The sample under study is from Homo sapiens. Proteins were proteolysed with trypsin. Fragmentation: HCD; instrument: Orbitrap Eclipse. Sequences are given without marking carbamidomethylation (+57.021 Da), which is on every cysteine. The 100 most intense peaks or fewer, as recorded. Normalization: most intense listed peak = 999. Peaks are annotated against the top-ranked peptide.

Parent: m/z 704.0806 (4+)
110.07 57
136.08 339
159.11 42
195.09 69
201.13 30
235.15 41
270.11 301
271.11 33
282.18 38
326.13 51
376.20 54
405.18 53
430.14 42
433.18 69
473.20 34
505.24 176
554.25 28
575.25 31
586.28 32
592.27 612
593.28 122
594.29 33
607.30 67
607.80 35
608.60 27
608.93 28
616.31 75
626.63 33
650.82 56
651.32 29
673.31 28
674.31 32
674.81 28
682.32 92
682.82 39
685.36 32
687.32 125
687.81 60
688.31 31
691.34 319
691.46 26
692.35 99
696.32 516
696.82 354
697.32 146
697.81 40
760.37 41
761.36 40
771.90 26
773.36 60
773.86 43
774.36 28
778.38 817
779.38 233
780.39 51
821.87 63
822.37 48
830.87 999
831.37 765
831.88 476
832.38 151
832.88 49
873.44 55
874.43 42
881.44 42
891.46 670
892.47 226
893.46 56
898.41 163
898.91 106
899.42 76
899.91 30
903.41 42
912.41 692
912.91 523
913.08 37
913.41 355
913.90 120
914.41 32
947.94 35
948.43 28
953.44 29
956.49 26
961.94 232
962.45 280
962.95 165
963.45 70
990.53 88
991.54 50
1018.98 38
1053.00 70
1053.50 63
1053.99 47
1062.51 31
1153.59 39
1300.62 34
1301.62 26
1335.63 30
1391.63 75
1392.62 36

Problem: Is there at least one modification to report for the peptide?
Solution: Nope.

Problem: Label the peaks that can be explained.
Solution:
110.07	immonium H
136.08	immonium Y
195.09	b2
201.13	internal LS
270.11	internal PGD
271.11	internal PGD M+1
326.13	b3
376.20	y3
430.14	internal CPGD
433.18	internal PGDY
473.20	b4
505.24	y4
554.25	b15 3+
575.25	y5-NH3
586.28	b5
592.27	y5
593.28	y5 M+1
607.30	b11-H2O 2+
607.80	b11-H2O 2+ M+1
608.60	b16 3+
608.93	b16 3+ M+1
616.31	b11 2+
674.31	y6-NH3
685.36	b6
687.32	b12-H2O 2+
687.81	b12-H2O 2+ M+1
688.31	b12-H2O 2+ M+2
691.34	y6
692.35	y6 M+1
696.32	b12 2+
696.82	b12 2+ M+1
697.32	b12 2+ M+2
760.37	y7-H2O
773.36	b14 2+
773.86	b14 2+ M+1
774.36	b14 2+ M+2
778.38	y7
779.38	y7 M+1
780.39	y7 M+2
821.87	b15-H2O 2+
822.37	b15-H2O 2+ M+1
830.87	b15 2+
831.37	b15 2+ M+1
831.88	b15 2+ M+2
832.38	b15 2+ M+3
874.43	y8-NH3
891.46	y8
892.47	y8 M+1
893.46	y8 M+2
912.41	b16 2+
912.91	b16 2+ M+1
913.41	b16 2+ M+2
913.90	b16 2+ M+3
956.49	b8
961.94	b17 2+
962.45	b17 2+ M+1
962.95	b17 2+ M+2
963.45	b17 2+ M+3
990.53	y9
1053.00	b19-H2O 2+
1053.50	b19-H2O 2+ M+1
1053.99	b19-H2O 2+ M+2
1153.59	y10
1391.63	b12

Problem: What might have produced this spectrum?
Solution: HGMFLVRDSSTCPGDYVLSVSENSR - firm

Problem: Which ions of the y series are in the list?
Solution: y3, y4, y5, y6, y7, y8, y9 and y10.

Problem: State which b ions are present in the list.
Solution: b2, b3, b4, b5, b6, b8, b11, b12, b14, b15, b16 and b17.

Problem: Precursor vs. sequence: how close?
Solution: Theoretical m/z = 704.0800, thus error = +0.9 ppm.